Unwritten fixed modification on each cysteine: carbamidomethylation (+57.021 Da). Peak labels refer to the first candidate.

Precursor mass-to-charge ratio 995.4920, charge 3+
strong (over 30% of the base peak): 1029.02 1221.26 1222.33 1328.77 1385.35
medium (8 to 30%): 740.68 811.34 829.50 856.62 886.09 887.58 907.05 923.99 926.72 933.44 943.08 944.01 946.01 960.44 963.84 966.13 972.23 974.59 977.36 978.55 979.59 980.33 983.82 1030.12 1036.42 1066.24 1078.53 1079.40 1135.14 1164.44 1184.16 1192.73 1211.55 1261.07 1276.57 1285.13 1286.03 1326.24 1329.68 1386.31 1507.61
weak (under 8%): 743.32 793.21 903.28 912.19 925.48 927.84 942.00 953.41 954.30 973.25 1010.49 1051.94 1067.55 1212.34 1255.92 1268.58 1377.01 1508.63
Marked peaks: 887.58 y16^2, 1029.02 y19^2 +VAI, 1078.53 y20^2 +V, 1135.14 y21^2 +L, 1192.73 y22^2 +D, 1221.26 y23^2 +G, 1285.13 y24^2 +Q, 1328.77 y25^2 +S, 1385.35 y26^2 +L, 923.99 y26^3, 829.50 b8, 1211.55 b12, 907.05 b18^2, 811.34 b8-H2O, 1010.49 b10-NH3
Best candidate: SQLSQGDLVVAIDGVNTDTMTHLEAQNK, 90%
Mods: none
Elemental formula: C124H206N36O47S
Calculated monoisotopic mass: 2983.4557 Da
Precursor error: -0.5 ppm
Matched intensity: 43%
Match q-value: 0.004
Measured neutral mass: 2983.454 Da
Cleavage: one end was not made by the enzyme

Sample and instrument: The protease here was trypsin. Precursor fragmentation: CID. MS2 resolution: low (0.5 m/z tolerance).